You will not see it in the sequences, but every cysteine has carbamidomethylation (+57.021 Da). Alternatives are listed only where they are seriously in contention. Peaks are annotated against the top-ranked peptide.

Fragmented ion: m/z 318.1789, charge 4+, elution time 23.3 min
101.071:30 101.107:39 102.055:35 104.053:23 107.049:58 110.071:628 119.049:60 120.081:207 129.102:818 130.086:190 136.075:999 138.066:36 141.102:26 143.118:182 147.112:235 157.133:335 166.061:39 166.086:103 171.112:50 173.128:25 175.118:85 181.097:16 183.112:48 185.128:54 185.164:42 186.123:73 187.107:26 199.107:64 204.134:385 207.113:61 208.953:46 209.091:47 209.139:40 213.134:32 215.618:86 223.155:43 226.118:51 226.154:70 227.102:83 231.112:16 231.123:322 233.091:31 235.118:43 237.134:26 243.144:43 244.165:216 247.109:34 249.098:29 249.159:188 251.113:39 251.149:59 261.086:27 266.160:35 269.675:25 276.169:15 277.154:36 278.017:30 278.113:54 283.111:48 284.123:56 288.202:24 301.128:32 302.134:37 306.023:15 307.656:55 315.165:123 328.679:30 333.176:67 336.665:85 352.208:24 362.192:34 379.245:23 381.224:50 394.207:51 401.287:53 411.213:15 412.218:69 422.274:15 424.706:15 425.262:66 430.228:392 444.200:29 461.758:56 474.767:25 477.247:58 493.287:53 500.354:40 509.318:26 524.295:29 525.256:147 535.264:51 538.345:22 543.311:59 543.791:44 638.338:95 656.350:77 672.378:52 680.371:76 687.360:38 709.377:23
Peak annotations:
147.11 → y1 +K
204.13 → y2 +G
333.18 → y3 +E
430.23 → y4 +P
215.62 → y4^2
543.31 → y5 +L
680.37 → y6 +H
461.76 → y8^2 +NK
185.13 → b2 +AL
129.10 → y1-18
130.09 → y1-17
186.12 → y2-18
187.11 → y2-17
315.17 → y3-18
412.22 → y4-18
709.38 → b6-18
157.13 → a2
199.11 → internal PE-28
209.09 → internal PE-18
223.16 → internal HL-28
227.10 → internal PE
243.14 → internal NK
249.16 → internal LY-28
251.15 → internal HL
266.16 → internal KH
277.15 → internal LY
278.11 → internal YN
284.12 → internal PEG
379.25 → internal KHL
477.25 → internal HLPE
493.29 → internal NKHL
101.11 → imm K
102.06 → imm E
110.07 → imm H
136.08 → imm Y
Proposed sequence: ALYNKHLPEGK, 0.99
Modifications: none | Chemical formula: C58H92N16O16 | Error: -1.0 ppm | Protein match: Protein RRP5 homolog (PDCD11, Q14690) | Location: 1365-1375 | Species: Homo sapiens | Measured neutral mass: 1268.686 Da | Stretches of unproven order: A1-L2, N4-K5

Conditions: Source organism: Homo sapiens. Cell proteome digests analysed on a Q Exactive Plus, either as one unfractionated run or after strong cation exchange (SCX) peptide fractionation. Sample details: method: strong cation exchange fractionation; extract: strong cation exchange peptide fraction; fraction: SCX fraction X. The proteins underwent trypsin digestion. These are HCD spectra.